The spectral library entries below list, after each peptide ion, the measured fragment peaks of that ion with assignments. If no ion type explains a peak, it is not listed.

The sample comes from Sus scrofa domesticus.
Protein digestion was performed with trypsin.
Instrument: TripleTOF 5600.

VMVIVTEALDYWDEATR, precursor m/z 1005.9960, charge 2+
136.075[2] [immonium Y]
173.090[2] [int. AT]
175.116[4] [y1]
185.167[5] [int. VI-28]
203.120[16] [a2]
213.158[6] [int. VI]
231.116[37] [b2]
276.163[4] [y2]
330.185[38] [b3]
347.204[8] [y3]
401.200[3] [int. VTEA]
415.276[8] [a4]
443.269[22] [b4]
476.247[18] [y4]
591.274[9] [y5]
643.388[2] [b6]
754.423[3] [b7-18]
760.320[2] [y6-17]
772.429[4] [b7]
777.350[16] [y6]
843.468[6] [b8]
940.415[45] [y7]
956.537[2] [b9]
1055.439[42] [y8]
1071.563[2] [b10]
1168.529[40] [y9]
1239.563[43] [y10]
1350.601[3] [y11-18]
1368.606[32] [y11]
1451.643[5] [y12-18]
1469.654[100] [y12]
Probability: 0.99

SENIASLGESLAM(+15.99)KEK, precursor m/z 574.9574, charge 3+
189.085[65] [a2]
200.141[33] [int. NI-28]
217.081[58] [b2]
228.132[11] [int. NI]
258.147[18] [y2-18]
276.151[15] [y2]
299.171[18] [int. NIA]
331.125[44] [b3]
504.762[11] [y9^2+]
558.326[11] [y5-64]
569.290[15] [precursor-17^3+]
604.810[15] [y11^2+]
622.317[37] [y5]
696.865[36] [y13^2+]
951.495[11] [y8]
991.495[7] [y9-17]
1008.501[69] [y9]
1208.595[15] [y11]
1279.650[100] [y12]
1506.781[90] [y14]
Probability: 0.99

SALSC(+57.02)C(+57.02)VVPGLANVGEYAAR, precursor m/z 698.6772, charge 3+
112.086[4] [immonium R-17]
175.116[6] [y1]
235.108[6] [int. YA]
268.166[12] [int. PGL]
317.190[8] [y3]
339.203[6] [int. PGLA]
341.180[6] [b4-18]
440.211[6] [y8^2+]
480.266[16] [y4]
552.312[15] [int. PGLANV]
666.321[100] [y6]
765.388[33] [y7]
778.326[10] [b7]
859.380[12] [b8-18]
879.420[57] [y8]
950.466[17] [y9]
1031.449[17] [b10]
1046.534[8] [y10-17]
1144.561[6] [b11]
1200.621[15] [y12-17]
1217.624[38] [y12]
1329.622[4] [b13]
Probability: 0.99